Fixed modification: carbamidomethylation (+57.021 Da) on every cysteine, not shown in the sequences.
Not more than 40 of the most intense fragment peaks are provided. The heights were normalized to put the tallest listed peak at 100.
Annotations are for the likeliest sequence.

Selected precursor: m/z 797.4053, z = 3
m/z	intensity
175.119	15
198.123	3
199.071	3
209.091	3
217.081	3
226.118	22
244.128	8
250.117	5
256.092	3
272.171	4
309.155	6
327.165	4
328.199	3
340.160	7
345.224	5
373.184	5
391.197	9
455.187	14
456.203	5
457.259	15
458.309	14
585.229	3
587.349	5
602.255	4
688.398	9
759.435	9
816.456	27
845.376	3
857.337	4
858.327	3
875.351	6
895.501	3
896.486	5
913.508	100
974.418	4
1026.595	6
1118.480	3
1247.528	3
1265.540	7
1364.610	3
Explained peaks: y1 175.119 | internal SE-H2O 199.071 | internal SE 217.081 | b2-H2O 226.118 | b2 244.128 | internal PGAT 327.165 | y3-NH3 328.199 | internal PGAN 340.160 | y3 345.224 | b3-H2O 373.184 | b3 391.197 | internal PGAND 455.187 | y9++ 457.259 | y4 458.309 | y5 587.349 | internal PGANDF 602.255 | y6 688.398 | y7 759.435 | y8 816.456 | b8 845.376 | y9-H2O 895.501 | y9-NH3 896.486 | y9 913.508 | y10 1026.595 | b11-H2O 1118.480 | b12-H2O 1247.528 | b12 1265.540 | b13 1364.610
Proposed peptide: DKFPGANDFGSEVIPGATELGLR, probability 0.99
Molecular formula: C106H164N28O35 | Monoisotopic mass: 2389.1914 Da | Mass error: +1.1 ppm | Intensity explained: 87% | Cleavages seen: 13 of 22 | Precursor neutral mass: 2389.194 Da | Order not fixed by the main ion series: D1-K2, P4-D8, F9-E12, G21-L22

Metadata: Cleavage enzyme: trypsin. Frag. method: HCD.